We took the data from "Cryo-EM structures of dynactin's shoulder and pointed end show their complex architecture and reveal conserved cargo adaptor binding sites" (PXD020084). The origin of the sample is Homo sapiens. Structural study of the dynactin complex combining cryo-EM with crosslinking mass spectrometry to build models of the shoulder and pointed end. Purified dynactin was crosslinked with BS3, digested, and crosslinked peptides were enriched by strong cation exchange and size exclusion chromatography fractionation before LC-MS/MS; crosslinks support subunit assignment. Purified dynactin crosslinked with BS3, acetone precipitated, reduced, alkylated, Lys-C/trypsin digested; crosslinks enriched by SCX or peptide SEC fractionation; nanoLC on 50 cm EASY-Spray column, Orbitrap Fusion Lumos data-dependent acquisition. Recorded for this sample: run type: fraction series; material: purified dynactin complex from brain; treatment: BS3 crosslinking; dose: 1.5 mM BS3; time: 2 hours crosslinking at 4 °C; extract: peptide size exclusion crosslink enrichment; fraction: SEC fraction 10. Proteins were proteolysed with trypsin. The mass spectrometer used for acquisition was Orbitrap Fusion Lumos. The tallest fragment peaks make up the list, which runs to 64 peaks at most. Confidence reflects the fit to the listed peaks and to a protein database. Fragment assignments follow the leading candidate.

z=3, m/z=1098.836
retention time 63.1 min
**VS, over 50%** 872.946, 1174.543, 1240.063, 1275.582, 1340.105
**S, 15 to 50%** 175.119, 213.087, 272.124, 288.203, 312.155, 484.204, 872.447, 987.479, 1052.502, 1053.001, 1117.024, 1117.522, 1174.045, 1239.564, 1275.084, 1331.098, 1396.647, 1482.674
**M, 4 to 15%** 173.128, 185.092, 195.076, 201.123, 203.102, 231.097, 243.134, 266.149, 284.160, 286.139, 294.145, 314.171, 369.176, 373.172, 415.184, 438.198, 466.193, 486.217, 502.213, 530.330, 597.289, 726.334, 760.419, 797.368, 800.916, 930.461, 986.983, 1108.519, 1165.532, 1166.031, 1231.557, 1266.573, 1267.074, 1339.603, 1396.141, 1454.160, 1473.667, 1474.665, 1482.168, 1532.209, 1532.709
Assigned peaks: internal VGD 272.124, b5-H2O 484.204, y2 288.203, b2-H2O 213.087, b3-H2O 312.155, y1 175.119, b2 231.097, y21-H2O²⁺ 1267.074, y19-H2O²⁺ 1166.031, b4-H2O 369.176, a2 203.102, b6-H2O 597.289, b5 502.213, y4 530.330, internal GDL 286.139, b7-H2O 726.334, internal GDLE 415.184, y6 760.419, internal LEA 314.171, internal TVGD 373.172, y20-H2O²⁺ 1231.557, b8-H2O 797.368, y13²⁺ 800.916, internal DELQ 486.217
Possible identities:
  ETVGDLEAMNEM[Oxidation]NDELQENARETELELR | 50%
  ETVGDLEAM[Oxidation]NEMNDELQENARETELELR | 40%
Same sequence; the site is what is uncertain.
Taxon: Homo sapiens
Measured neutral mass: 3293.486 Da